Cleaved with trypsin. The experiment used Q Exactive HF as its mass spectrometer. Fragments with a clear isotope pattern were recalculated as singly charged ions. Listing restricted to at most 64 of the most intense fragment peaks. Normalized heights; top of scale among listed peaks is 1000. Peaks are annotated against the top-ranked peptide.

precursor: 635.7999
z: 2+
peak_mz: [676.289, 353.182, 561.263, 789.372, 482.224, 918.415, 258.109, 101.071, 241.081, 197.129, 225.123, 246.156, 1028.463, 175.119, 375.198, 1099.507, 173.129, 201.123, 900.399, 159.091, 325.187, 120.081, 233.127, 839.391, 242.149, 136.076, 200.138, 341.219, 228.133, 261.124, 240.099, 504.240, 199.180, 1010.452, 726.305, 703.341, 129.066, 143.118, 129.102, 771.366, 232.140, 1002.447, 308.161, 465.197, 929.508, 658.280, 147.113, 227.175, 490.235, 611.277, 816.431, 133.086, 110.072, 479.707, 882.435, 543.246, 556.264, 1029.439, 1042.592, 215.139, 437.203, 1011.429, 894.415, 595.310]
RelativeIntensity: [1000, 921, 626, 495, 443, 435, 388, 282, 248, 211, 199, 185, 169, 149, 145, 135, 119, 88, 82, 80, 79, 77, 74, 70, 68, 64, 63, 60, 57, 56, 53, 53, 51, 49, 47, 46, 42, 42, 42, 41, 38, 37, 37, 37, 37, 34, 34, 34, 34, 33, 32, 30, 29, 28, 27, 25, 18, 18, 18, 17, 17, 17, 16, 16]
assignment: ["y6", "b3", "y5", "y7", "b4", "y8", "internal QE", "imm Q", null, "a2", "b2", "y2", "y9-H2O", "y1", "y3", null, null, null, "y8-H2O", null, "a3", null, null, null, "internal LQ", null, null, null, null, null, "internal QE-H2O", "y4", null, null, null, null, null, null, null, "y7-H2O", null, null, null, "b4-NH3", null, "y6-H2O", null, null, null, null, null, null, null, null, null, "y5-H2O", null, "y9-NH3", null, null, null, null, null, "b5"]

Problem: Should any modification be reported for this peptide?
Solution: Yes, the peptide carries cyclisation to pyroglutamate on the N-terminus.

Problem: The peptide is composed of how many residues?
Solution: 11 residues in total.

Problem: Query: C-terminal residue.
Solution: R (arginine).

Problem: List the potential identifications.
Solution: [Gln->pyro-Glu]-QLQELDGEEAR
P(correct): 99%

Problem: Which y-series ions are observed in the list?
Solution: y1, y2, y3, y4, y5, y6, y7 and y8.

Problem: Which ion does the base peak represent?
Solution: The ion at m/z 676.289 is y6, corresponding to the last 6 residues (DGEEAR), charge 1+.

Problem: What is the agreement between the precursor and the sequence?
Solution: We calculate m/z 635.7991, so the error is +1.2 ppm.